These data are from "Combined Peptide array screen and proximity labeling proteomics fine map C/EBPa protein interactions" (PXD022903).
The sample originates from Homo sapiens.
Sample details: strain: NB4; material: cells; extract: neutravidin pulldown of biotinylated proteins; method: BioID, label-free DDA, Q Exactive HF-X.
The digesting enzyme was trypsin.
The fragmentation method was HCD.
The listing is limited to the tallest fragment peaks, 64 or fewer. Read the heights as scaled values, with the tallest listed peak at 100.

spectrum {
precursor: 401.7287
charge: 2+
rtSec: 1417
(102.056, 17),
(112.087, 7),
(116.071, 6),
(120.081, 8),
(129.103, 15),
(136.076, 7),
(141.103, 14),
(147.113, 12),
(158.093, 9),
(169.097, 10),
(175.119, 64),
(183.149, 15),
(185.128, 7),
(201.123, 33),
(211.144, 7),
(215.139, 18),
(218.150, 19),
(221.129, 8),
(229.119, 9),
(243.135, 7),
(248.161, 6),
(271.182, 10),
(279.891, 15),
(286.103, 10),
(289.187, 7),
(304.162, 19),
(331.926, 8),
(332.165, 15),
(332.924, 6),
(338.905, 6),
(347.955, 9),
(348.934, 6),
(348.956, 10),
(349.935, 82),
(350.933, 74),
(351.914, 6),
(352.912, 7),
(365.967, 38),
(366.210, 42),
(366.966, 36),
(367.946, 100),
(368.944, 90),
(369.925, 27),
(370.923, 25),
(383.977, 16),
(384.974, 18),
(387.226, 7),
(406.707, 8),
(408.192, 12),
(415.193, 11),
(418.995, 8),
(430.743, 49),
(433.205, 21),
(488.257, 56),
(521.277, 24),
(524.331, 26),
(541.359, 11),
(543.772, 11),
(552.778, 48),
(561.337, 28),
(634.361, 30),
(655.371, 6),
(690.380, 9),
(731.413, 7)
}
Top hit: APLIC(+57.02)TK
Probability correct: 90%
Mods: carbamidomethylation on C5
Chemical formula: C35H63N9O10S
Monoisotopic mass: 801.4419 Da
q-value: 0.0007
Precursor neutral mass: 801.443 Da
Fragment ions: {"y1+": 147.113, "y2+": 248.161, "y3+": 408.192, "y4+": 521.277, "y5+": 634.361, "y6+": 731.413, "y6++": 366.210, "b2+": 169.097, "y1-H2O+": 129.103, "a2+": 141.103}